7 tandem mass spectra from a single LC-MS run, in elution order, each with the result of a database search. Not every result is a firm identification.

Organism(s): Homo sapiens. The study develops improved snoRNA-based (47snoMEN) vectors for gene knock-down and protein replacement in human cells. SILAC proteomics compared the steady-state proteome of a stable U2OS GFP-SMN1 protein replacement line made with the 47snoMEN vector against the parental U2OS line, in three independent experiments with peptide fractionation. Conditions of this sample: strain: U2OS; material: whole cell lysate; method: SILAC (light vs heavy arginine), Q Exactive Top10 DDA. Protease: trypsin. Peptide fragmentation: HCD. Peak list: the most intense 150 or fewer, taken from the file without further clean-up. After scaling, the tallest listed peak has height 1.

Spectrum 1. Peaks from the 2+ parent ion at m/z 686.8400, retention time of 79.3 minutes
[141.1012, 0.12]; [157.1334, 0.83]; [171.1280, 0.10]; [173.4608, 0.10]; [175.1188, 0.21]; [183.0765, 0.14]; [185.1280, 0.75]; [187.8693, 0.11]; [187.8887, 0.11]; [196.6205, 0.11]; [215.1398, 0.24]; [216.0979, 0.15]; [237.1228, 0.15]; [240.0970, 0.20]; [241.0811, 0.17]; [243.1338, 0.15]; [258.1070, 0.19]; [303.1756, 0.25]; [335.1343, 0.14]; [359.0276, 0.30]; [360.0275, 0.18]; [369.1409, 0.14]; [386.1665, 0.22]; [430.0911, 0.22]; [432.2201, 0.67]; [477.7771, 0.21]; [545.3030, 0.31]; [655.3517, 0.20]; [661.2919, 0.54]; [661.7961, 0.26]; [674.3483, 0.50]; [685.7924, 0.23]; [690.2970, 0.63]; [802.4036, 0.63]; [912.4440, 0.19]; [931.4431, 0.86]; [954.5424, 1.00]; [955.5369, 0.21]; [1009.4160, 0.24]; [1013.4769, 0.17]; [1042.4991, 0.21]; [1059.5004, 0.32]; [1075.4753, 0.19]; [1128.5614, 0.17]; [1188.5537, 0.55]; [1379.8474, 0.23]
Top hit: ALQ[Deamidated]QEQEIEQR
Match confidence: 0.98
Competing matches: none
Share of listed intensity explained: 48%
Precursor neutral mass: 1371.665 Da
Fragment annotation:
| m/z | ion |
|---|---|
| 157.1334 | a2 |
| 175.1188 | y1 |
| 185.1280 | b2 |
| 215.1398 | int(LQ[Deamidated]-CO) |
| 243.1338 | int(LQ[Deamidated]) |
| 258.1070 | int(Q[Deamidated]Q) |
| 303.1756 | y2 |
| 386.1665 | int(QEQ) |
| 432.2201 | y3 |
| 545.3030 | y4 |
| 674.3483 | y5 |
| 802.4036 | y6 |
| 931.4431 | y7 |
| 1059.5004 | y8 |
| 1188.5537 | y9 |

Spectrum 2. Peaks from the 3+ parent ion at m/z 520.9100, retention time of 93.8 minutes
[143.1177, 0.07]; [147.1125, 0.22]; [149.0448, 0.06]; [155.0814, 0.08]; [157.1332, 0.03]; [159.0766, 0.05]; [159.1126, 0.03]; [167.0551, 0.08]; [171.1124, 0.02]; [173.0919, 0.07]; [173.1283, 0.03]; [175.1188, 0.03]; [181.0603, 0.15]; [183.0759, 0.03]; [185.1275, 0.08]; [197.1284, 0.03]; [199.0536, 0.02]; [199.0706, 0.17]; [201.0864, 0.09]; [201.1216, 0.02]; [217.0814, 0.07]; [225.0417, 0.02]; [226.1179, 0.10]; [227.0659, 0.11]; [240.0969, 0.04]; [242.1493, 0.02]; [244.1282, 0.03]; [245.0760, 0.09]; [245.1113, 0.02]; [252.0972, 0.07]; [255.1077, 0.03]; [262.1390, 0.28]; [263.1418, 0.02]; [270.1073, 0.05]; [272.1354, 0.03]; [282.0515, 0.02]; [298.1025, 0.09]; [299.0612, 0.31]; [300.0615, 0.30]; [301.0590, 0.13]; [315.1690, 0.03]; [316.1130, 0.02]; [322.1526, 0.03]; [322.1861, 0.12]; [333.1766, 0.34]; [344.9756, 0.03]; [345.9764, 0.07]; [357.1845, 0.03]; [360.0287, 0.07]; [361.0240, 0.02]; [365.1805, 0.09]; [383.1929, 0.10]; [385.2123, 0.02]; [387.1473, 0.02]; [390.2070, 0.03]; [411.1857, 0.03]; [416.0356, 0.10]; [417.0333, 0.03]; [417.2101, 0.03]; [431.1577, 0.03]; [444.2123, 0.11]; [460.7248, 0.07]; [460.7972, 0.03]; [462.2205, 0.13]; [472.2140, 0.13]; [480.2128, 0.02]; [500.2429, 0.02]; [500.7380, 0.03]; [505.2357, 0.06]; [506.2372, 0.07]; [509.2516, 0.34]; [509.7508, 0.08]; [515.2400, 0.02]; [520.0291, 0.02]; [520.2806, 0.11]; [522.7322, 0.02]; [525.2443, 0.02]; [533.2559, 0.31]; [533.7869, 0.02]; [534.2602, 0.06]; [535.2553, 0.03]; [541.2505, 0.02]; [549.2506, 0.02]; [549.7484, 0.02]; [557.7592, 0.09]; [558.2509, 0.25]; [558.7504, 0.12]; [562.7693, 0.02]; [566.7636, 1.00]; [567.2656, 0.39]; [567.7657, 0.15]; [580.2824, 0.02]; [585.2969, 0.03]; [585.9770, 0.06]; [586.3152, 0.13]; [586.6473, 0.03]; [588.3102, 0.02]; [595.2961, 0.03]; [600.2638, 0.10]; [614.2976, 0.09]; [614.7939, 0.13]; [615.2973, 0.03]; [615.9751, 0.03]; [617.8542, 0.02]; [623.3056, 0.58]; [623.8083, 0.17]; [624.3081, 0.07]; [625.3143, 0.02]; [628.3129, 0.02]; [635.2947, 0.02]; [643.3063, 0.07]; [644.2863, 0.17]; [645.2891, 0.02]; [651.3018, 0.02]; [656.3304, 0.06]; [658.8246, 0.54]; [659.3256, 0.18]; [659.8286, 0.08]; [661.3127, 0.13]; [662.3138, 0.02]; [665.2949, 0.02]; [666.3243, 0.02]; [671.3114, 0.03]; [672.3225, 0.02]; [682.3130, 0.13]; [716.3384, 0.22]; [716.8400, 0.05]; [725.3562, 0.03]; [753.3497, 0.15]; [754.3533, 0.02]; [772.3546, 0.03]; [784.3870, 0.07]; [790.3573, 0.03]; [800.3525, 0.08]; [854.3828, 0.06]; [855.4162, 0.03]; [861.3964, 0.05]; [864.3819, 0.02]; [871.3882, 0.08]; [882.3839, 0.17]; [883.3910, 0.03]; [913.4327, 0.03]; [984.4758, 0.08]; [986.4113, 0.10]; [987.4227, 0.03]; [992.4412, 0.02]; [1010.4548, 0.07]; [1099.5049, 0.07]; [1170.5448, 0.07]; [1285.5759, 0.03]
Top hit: EN[Deamidated]ALDRAEQAEADK
Match confidence: 0.50
Competing matches: EN[Deamidated]AIDRAEQAEADK, probability 0.50
Precursor neutral mass: 1559.708 Da
Fragment annotation (top candidate):
| m/z | ion |
|---|---|
| 147.1125 | y1 |
| 157.1332 | int(AL-CO) |
| 173.0919 | int(AE-CO) |
| 183.0759 | int(AE-H2O) |
| 185.1275 | int(AL) |
| 201.0864 | int(AE) |
| 217.0814 | a2 |
| 227.0659 | b2-H2O |
| 244.1282 | y2-H2O |
| 245.0760 | b2 |
| 245.1113 | y2-NH3 |
| 262.1390 | y2 |
| 263.1418 | y2 iso1 |
| 272.1354 | int(DR) |
| 298.1025 | b3-H2O |
| 315.1690 | y3-H2O |
| 316.1130 | b3 |
| 322.1526 | y6-H2O++ |
| 333.1766 | y3 |
| 357.1845 | int(RAE) |
| 387.1473 | int(AEAD) |
| 411.1857 | b4-H2O |
| 444.2123 | y4-H2O |
| 462.2205 | y4 |
| 472.2140 | int(DRAE) |
| 500.2429 | y9-H2O++ |
| 500.7380 | y9-NH3++ |
| 509.2516 | y9++ |
| 509.7508 | y9++ iso1 |
| 533.2559 | y5 |
| 534.2602 | y5 iso1 |
| 541.2505 | b10-H2O++ |
| 557.7592 | y10-H2O++ |
| 558.2509 | y10-NH3++ |
| 558.7504 | y10-NH3++ iso1 |
| 566.7636 | y10++ |
| 567.2656 | y10++ iso1 |
| 567.7657 | y10++ iso2 |
| 614.2976 | y11-H2O++ |
| 614.7939 | y11-NH3++ |
| 615.2973 | y11-NH3++ iso1 |
| 623.3056 | y11++ |
| 623.8083 | y11++ iso1 |
| 624.3081 | y11++ iso2 |
| 643.3063 | y6-H2O |
| 644.2863 | y6-NH3 |
| 645.2891 | y6-NH3 iso1 |
| 658.8246 | y12++ |
| 659.3256 | y12++ iso1 |
| 659.8286 | y12++ iso2 |
| 661.3127 | y6 |
| 662.3138 | y6 iso1 |
| 682.3130 | b6-H2O |
| 716.3384 | y13++ |
| 716.8400 | y13++ iso1 |
| 753.3497 | b7-H2O |
| 754.3533 | b7-H2O iso1 |
| 790.3573 | y7 |
| 861.3964 | y8 |
| 1010.4548 | b9-H2O |
| 1099.5049 | b10 |

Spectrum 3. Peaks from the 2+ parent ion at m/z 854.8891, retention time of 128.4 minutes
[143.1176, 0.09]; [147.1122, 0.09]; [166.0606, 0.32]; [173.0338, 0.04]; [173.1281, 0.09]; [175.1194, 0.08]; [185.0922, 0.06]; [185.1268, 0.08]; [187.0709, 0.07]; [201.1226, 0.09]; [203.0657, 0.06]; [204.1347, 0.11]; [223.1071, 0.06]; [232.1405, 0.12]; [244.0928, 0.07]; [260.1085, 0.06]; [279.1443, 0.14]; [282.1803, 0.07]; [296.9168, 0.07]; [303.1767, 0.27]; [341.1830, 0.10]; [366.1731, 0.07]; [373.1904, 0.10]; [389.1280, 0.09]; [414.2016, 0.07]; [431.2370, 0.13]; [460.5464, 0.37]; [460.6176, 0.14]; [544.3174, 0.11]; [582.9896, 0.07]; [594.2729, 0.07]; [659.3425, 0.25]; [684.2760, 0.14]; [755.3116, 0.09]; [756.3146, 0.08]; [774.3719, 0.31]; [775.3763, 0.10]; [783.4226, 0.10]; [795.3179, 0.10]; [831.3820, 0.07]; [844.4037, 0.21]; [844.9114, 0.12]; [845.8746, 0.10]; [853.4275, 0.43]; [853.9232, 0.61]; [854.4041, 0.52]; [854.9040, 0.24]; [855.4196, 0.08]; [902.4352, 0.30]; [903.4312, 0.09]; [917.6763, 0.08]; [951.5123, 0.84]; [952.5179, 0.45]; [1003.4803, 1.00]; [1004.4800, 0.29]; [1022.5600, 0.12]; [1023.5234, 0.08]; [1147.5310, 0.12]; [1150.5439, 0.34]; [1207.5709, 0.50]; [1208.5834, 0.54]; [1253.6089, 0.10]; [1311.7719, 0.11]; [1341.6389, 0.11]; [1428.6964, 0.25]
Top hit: LSDGQ[Deamidated]GFTQDDIQAGR
Match confidence: 0.90
Competing matches: LSDGQGFTQDDIQAGR selected as M+1, probability 0.10
Share of listed intensity explained: 42%
Precursor neutral mass: 1707.764 Da
Fragment annotation (top candidate):
| m/z | ion |
|---|---|
| 173.1281 | a2 |
| 175.1194 | y1 |
| 187.0709 | int(GQ[Deamidated]) |
| 201.1226 | b2 |
| 203.0657 | int(SD) |
| 232.1405 | y2 |
| 244.0928 | int(QD) |
| 303.1767 | y3 |
| 389.1280 | int(SDGQ[Deamidated]) |
| 414.2016 | y4-NH3 |
| 431.2370 | y4 |
| 544.3174 | y5 |
| 659.3425 | y6 |
| 774.3719 | y7 |
| 775.3763 | y7 iso1 |
| 845.8746 | prec-H2O++ |
| 902.4352 | y8 |
| 903.4312 | y8 iso1 |
| 1003.4803 | y9 |
| 1004.4800 | y9 iso1 |
| 1150.5439 | y10 |
| 1207.5709 | y11 |
| 1208.5834 | y11 iso1 |

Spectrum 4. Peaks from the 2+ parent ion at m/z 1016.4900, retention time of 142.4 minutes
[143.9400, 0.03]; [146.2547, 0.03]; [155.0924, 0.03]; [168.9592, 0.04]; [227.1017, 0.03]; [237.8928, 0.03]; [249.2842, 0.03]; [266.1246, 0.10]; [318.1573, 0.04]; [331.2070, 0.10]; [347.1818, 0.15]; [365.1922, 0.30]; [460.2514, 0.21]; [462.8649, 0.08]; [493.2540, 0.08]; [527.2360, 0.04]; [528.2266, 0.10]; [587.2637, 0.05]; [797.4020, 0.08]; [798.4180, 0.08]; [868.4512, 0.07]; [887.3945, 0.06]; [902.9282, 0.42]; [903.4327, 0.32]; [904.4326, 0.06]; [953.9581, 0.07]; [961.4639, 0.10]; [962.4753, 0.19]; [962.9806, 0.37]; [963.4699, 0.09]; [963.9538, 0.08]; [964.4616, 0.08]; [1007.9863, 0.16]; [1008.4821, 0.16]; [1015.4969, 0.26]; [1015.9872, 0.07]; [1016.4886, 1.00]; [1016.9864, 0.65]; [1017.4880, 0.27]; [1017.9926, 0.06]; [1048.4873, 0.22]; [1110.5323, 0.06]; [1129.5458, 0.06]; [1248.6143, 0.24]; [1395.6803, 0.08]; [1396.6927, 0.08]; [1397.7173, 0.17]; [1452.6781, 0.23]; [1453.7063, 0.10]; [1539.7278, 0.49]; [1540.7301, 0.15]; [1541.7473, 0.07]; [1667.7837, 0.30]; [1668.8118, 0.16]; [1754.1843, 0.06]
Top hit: NLHQSGFSLSGTQ[Deamidated]VDEGVR
Match confidence: 0.99
Competing matches: none
Share of listed intensity explained: 69%
Precursor neutral mass: 2030.965 Da
Fragment annotation:
| m/z | ion |
|---|---|
| 266.1246 | int(HQ) |
| 331.2070 | y3 |
| 347.1818 | b3-H2O |
| 365.1922 | b3 |
| 460.2514 | y4 |
| 493.2540 | b4 |
| 887.3945 | y8-NH3 |
| 902.9282 | y17++ |
| 903.4327 | y17++ iso1 |
| 961.4639 | y9 |
| 1007.9863 | prec-NH3++ |
| 1008.4821 | prec-NH3++ iso1 |
| 1016.4886 | prec++ |
| 1016.9864 | prec++ iso1 |
| 1017.4880 | prec++ iso2 |
| 1017.9926 | prec++ iso3 |
| 1048.4873 | y10 |
| 1110.5323 | b11-H2O |
| 1248.6143 | y12 |
| 1395.6803 | y13 |
| 1396.6927 | y13 iso1 |
| 1452.6781 | y14 |
| 1539.7278 | y15 |
| 1540.7301 | y15 iso1 |
| 1667.7837 | y16 |

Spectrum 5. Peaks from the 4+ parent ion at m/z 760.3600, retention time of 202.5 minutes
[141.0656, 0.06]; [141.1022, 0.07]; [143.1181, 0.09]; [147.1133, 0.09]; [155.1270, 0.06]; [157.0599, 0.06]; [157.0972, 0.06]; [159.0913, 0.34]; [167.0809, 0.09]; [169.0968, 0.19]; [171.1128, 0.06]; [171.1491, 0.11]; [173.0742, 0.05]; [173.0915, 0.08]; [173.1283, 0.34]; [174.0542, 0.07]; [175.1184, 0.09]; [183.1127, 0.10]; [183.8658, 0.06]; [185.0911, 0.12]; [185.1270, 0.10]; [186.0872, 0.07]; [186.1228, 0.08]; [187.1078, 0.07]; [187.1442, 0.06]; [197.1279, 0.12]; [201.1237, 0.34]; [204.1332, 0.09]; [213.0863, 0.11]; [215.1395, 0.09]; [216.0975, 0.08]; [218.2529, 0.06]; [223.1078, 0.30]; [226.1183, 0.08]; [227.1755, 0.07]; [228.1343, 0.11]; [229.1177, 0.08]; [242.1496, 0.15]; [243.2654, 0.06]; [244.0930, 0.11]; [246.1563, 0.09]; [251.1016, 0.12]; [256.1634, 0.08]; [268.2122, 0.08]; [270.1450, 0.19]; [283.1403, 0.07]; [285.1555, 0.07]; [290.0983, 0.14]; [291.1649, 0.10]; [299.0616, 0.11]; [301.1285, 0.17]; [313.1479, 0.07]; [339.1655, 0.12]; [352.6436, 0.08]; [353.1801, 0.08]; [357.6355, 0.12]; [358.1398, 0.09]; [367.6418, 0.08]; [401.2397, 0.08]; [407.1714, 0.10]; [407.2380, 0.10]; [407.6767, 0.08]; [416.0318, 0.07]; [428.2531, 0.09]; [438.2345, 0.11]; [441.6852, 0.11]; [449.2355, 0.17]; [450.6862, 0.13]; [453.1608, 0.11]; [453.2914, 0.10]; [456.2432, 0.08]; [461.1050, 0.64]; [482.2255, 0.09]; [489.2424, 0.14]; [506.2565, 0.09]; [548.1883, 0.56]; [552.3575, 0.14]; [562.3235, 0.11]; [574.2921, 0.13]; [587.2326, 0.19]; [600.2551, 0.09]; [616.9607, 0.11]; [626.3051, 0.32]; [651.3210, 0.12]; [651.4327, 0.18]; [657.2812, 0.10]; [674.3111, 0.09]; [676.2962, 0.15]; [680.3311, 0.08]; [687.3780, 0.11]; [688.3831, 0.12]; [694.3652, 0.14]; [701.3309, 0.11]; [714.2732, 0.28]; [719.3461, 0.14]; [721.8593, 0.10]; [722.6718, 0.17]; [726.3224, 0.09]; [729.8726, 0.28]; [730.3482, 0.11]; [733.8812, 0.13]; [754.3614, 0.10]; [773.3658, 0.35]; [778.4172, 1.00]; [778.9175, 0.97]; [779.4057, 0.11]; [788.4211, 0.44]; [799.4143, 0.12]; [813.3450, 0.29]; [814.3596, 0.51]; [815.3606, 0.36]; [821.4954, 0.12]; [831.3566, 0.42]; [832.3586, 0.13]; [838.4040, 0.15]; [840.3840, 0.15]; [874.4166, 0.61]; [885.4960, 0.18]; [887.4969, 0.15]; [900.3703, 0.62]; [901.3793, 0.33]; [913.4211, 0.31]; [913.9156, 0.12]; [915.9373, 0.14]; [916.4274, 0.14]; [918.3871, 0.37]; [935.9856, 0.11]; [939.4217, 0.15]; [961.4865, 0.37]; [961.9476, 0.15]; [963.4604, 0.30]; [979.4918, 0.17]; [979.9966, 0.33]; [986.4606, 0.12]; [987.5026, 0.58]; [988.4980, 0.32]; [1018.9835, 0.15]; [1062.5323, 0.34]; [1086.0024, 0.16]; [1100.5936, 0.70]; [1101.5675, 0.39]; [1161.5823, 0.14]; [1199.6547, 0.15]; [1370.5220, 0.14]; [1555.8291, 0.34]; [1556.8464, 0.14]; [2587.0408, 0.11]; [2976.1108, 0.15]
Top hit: HYSC[Carbamidomethyl]PSVSYSSDLPATSVIITFHNEAR
Match confidence: 0.99
Competing matches: none
Share of listed intensity explained: 41%
Precursor neutral mass: 3037.411 Da
Fragment annotation:
| m/z | ion |
|---|---|
| 175.1184 | y1 |
| 246.1563 | y2 |
| 270.1450 | int(PAT) |
| 290.0983 | int(SSD) |
| 301.1285 | b2 |
| 357.6355 | b6-H2O++ |
| 358.1398 | b6-H2O++ iso1 |
| 401.2397 | int(TSVI) |
| 407.1714 | b7-H2O++ |
| 407.6767 | b7-H2O++ iso1 |
| 450.6862 | b8-H2O++ |
| 453.1608 | int(YSSD) |
| 456.2432 | int(PATSV) |
| 489.2424 | y4 |
| 548.1883 | b4 |
| 626.3051 | y5 |
| 694.3652 | y12++ |
| 714.2732 | b6-H2O |
| 773.3658 | y6 |
| 778.4172 | y14++ |
| 778.9175 | y14++ iso1 |
| 813.3450 | b7-H2O |
| 831.3566 | b7 |
| 832.3586 | b7 iso1 |
| 874.4166 | y7 |
| 900.3703 | b8-H2O |
| 901.3793 | b8-H2O iso1 |
| 918.3871 | b8 |
| 935.9856 | y17++ |
| 979.4918 | y18++ |
| 979.9966 | y18++ iso1 |
| 987.5026 | y8 |
| 988.4980 | y8 iso1 |
| 1100.5936 | y9 |
| 1199.6547 | y10 |
| 1370.5220 | b12 |
| 1555.8291 | y14 |

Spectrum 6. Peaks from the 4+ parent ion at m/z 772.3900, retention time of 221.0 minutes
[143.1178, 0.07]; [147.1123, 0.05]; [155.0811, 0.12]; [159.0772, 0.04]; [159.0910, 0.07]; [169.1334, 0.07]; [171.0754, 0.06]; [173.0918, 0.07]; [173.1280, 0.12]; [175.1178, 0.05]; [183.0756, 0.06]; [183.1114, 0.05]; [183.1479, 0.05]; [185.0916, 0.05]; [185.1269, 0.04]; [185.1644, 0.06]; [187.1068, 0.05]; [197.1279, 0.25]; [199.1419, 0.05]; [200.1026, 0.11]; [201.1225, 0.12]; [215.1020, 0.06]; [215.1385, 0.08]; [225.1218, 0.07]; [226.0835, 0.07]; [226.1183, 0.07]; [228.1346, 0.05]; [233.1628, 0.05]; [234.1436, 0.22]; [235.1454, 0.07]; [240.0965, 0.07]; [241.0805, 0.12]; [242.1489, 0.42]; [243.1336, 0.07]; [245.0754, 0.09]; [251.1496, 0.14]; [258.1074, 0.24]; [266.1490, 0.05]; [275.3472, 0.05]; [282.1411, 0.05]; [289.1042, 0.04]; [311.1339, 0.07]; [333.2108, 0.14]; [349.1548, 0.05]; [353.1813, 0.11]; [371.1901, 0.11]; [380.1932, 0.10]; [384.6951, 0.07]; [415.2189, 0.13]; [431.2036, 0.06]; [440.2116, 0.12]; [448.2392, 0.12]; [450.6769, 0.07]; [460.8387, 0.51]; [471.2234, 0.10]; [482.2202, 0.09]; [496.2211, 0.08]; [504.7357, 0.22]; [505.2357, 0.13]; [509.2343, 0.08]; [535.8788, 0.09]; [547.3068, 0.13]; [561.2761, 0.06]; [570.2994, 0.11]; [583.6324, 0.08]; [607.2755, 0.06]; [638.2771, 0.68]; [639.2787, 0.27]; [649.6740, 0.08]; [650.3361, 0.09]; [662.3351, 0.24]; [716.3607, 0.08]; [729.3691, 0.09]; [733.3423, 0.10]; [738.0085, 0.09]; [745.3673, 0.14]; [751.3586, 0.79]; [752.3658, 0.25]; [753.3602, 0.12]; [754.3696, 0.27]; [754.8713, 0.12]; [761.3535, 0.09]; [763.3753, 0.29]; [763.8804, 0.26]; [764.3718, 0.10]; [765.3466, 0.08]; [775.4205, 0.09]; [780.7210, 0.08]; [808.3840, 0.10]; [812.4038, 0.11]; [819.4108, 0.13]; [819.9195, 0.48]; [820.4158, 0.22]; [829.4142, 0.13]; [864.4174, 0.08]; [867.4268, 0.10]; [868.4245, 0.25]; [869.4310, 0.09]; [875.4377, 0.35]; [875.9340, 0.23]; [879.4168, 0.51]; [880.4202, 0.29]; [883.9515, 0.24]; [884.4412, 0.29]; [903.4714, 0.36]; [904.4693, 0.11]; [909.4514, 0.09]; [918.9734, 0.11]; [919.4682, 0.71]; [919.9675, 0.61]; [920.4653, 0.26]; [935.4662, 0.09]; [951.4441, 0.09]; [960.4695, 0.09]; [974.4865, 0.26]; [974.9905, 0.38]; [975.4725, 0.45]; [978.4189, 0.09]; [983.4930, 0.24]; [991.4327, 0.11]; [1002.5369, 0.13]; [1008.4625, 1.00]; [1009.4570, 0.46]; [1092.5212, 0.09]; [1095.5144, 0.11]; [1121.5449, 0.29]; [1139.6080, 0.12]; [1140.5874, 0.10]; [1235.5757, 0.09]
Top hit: LHEEEIQELQAQIQ[Deamidated]EQHVQIDVDVSK
Match confidence: 0.60
Competing matches: LHEEEIQELQAQIQEQ[Deamidated]HVQIDVDVSK, probability 0.40
Precursor neutral mass: 3085.531 Da
Fragment annotation (top candidate):
| m/z | ion |
|---|---|
| 147.1123 | y1 |
| 187.1068 | int(VS) |
| 200.1026 | int(QA) |
| 215.1020 | int(DV) |
| 215.1385 | int(EI-CO) |
| 225.1218 | int(EI-H2O) |
| 228.1346 | int(VQ) |
| 234.1436 | y2 |
| 235.1454 | y2 iso1 |
| 240.0965 | int(QE-H2O) |
| 242.1489 | int(IQ) |
| 243.1336 | int(EI) |
| 251.1496 | b2 |
| 258.1074 | int(QE) |
| 333.2108 | y3 |
| 353.1813 | int(EIQ-H2O) |
| 371.1901 | int(EIQ) |
| 380.1932 | b3 |
| 431.2036 | b7-H2O++ |
| 440.2116 | b7++ |
| 448.2392 | y4 |
| 496.2211 | b8-NH3++ |
| 504.7357 | b8++ |
| 505.2357 | b8++ iso1 |
| 509.2343 | b4 |
| 547.3068 | y5 |
| 561.2761 | b9++ |
| 570.2994 | y10++ |
| 638.2771 | b5 |
| 639.2787 | b5 iso1 |
| 662.3351 | y6 |
| 733.3423 | b6-H2O |
| 751.3586 | b6 |
| 752.3658 | b6 iso1 |
| 754.3696 | y13-H2O++ |
| 754.8713 | y13-H2O++ iso1 |
| 763.3753 | y13++ |
| 763.8804 | y13++ iso1 |
| 775.4205 | y7 |
| 819.9195 | y14++ |
| 820.4158 | y14++ iso1 |
| 875.4377 | y15-NH3++ |
| 875.9340 | y15-NH3++ iso1 |
| 879.4168 | b7 |
| 880.4202 | b7 iso1 |
| 883.9515 | y15++ |
| 903.4714 | y8 |
| 904.4693 | y8 iso1 |
| 919.4682 | y16++ |
| 919.9675 | y16++ iso1 |
| 920.4653 | y16++ iso2 |
| 974.4865 | y17-H2O++ |
| 974.9905 | y17-NH3++ |
| 983.4930 | y17++ |
| 991.4327 | b8-NH3 |
| 1002.5369 | y9 |
| 1008.4625 | b8 |
| 1009.4570 | b8 iso1 |
| 1092.5212 | b18++ |
| 1121.5449 | b9 |
| 1139.6080 | y10 |

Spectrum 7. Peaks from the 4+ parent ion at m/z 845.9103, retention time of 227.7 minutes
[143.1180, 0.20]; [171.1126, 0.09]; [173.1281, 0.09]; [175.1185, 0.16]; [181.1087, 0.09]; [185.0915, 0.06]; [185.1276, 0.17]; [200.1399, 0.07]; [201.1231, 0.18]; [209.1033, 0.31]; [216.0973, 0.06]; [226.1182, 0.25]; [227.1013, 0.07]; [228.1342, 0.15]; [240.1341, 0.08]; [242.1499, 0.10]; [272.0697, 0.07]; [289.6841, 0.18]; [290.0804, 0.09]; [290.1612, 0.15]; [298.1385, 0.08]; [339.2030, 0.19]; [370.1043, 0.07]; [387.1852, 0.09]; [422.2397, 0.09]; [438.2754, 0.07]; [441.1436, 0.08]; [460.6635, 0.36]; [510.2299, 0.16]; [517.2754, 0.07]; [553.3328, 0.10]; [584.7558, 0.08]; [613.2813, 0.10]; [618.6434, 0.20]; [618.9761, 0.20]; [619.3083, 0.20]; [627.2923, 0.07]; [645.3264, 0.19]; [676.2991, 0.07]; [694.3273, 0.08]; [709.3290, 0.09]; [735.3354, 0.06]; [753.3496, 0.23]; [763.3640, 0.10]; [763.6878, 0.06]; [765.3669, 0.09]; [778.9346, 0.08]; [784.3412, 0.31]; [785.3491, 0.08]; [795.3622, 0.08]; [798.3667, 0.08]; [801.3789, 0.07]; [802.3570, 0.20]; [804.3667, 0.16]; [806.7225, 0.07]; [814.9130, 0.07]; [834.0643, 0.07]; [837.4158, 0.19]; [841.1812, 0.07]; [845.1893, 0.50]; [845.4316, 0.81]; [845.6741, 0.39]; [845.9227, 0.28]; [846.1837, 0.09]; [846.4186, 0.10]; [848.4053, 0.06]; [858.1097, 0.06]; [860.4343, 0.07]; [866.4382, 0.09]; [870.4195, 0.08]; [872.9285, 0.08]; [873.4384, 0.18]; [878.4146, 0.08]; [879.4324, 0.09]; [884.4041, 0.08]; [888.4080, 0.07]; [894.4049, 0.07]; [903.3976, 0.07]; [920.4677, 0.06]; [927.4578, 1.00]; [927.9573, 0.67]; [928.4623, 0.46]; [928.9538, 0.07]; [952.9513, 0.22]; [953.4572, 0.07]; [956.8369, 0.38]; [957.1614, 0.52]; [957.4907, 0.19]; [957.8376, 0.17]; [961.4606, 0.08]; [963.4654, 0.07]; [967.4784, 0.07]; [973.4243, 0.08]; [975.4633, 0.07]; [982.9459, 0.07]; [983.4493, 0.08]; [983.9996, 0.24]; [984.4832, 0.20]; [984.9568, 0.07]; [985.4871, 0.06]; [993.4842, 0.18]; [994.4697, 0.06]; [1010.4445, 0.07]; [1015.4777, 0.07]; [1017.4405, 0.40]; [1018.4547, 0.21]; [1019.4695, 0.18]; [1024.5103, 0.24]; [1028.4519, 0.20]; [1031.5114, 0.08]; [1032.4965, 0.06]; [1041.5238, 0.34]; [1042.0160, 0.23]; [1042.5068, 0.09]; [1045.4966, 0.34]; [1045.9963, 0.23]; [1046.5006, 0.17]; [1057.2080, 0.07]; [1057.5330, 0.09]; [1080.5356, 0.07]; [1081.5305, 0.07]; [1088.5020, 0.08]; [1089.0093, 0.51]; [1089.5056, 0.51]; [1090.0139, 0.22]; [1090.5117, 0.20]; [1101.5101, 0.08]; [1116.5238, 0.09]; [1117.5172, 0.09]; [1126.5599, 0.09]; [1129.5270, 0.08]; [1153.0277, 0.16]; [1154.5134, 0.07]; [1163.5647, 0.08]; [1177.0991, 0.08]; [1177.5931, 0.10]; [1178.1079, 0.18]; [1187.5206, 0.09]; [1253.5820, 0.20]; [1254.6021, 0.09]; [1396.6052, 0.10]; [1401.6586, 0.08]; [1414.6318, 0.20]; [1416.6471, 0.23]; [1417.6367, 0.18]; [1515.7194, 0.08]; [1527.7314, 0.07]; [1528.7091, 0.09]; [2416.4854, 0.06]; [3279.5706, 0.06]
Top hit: EC[Carbamidomethyl]LERNPETGLDLPQLVYHVENEGAAGVDR
Match confidence: 0.99
Competing matches: none
Share of listed intensity explained: 34%
Precursor neutral mass: 3379.612 Da
Fragment annotation:
| m/z | ion |
|---|---|
| 175.1185 | y1 |
| 228.1342 | int(AGV) |
| 272.0697 | b2-H2O |
| 290.0804 | b2 |
| 339.2030 | int(LPQ) |
| 387.1852 | int(TGLD) |
| 517.2754 | y5 |
| 584.7558 | b10-H2O++ |
| 613.2813 | int(PETGLD) |
| 618.6434 | y17+++ |
| 618.9761 | y17+++ iso1 |
| 619.3083 | y17+++ iso2 |
| 627.2923 | y12++ |
| 645.3264 | y7 |
| 784.3412 | b6-H2O |
| 785.3491 | b6-H2O iso1 |
| 802.3570 | b6 |
| 804.3667 | b14-NH3++ |
| 814.9130 | y15++ |
| 860.4343 | y24+++ |
| 870.4195 | y9-H2O |
| 888.4080 | y9 |
| 927.4578 | y17++ |
| 927.9573 | y17++ iso1 |
| 928.4623 | y17++ iso2 |
| 983.9996 | y18++ |
| 993.4842 | y27+++ |
| 1010.4445 | b8-H2O |
| 1017.4405 | y10 |
| 1028.4519 | b8 |
| 1032.4965 | y19-H2O++ |
| 1041.5238 | y19++ |
| 1116.5238 | y11 |
| 1126.5599 | y21++ |
| 1177.0991 | y22++ |
| 1177.5931 | y22++ iso1 |
| 1253.5820 | y12 |
| 1396.6052 | b12-H2O |
| 1414.6318 | b12 |
| 1416.6471 | y13 |
| 1515.7194 | y14 |
| 1527.7314 | b13 |